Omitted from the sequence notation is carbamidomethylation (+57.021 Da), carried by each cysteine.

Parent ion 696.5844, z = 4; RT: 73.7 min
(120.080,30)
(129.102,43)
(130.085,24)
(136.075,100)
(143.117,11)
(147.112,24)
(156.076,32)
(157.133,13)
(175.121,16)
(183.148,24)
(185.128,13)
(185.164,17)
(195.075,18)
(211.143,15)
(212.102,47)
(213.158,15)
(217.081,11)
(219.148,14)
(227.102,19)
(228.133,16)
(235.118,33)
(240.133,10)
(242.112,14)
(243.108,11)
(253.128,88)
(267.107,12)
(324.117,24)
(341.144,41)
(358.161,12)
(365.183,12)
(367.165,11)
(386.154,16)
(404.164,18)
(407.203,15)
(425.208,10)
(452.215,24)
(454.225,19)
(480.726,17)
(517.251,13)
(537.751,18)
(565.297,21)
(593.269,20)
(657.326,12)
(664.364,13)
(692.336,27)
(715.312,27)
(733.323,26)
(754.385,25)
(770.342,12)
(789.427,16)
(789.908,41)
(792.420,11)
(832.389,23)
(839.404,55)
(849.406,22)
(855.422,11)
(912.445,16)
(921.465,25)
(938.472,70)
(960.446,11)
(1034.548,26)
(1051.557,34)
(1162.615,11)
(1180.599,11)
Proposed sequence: EHHLSEVQNMASEEKLEQVLSSMK [almost certain, 99%]
Mods: none | Formula: C116H191N33O42S2 | Intensity explained: 37% | Backbone bonds with an ion: 17 of 23 | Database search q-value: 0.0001 | Source protein: Isocitrate dehydrogenase [NAD] subunit, mitochondrial (Idh3b, Q91VA7) | Protein positions: 81-104 | Species: Mus musculus | Order taken from the database: E1-H2, S5-E6, S12-K15, S22-M23
Interpreted peaks: 129.102 (y1-H2O), 130.085 (y1-NH3), 147.112 (y1), 267.107 (b2), 358.161 (b6-H2O++), 365.183 (y3), 367.165 (b6++), 386.154 (b3-H2O), 404.164 (b3), 452.215 (y4), 480.726 (b8++), 517.251 (b4), 537.751 (b9++), 565.297 (y5), 664.364 (y6), 692.336 (precursor-NH3++++), 715.312 (b6-H2O), 733.323 (b6), 754.385 (y13++), 789.908 (y14++), 792.420 (y7), 832.389 (b7), 855.422 (y15++), 912.445 (y16++), 921.465 (y8), 960.446 (b8), 1034.548 (y9)

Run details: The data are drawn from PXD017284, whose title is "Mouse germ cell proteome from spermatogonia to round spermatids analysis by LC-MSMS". The sample was sourced from Mus musculus. Recorded for this sample: material: male germ cells; fraction: fraction 2. Digestion enzyme: trypsin. Acquisition details: instrument Q Exactive HF, fragmentation HCD.